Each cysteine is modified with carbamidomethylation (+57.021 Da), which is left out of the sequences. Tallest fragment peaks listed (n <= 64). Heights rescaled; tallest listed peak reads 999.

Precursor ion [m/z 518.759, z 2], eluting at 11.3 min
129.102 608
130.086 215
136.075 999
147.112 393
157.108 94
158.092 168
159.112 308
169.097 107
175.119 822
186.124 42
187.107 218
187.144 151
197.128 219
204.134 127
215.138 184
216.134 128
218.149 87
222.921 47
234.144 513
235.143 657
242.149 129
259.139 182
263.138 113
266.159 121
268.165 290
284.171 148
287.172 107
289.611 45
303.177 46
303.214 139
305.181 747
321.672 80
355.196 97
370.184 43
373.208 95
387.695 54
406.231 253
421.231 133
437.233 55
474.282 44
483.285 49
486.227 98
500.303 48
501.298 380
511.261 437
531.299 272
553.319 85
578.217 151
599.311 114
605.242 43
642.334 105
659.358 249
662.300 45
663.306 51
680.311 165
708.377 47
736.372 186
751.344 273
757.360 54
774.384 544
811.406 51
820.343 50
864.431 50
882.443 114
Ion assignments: y1-H2O 129.102, y1 147.112, a2 159.112, b3-H2O 268.165, y7 751.344, b2 187.107, y1-NH3 130.086, y6 680.311, y2 284.171, y3 421.231, y2-H2O 266.159, b2-H2O 169.097, y6-H2O 662.300
Ranking:
#1 VSVASGDHHK | probable
Modifications: none; Calculated mass: 1035.5098 Da; Share of listed intensity explained: 24%; Bond coverage: 6 of 9; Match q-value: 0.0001; From protein: RING finger protein 17 (Rnf17, Q99MV7); Position in protein: 37-46; Organism: Mus musculus

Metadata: The sample was sourced from Mus musculus. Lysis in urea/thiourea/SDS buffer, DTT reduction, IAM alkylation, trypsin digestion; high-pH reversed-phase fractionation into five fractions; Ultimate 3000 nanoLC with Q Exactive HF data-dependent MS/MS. The sample: material: male germ cells; fraction: fraction 1. The digestion used trypsin. The peptide ions were fragmented by HCD; the mass spectrometer was Q Exactive HF.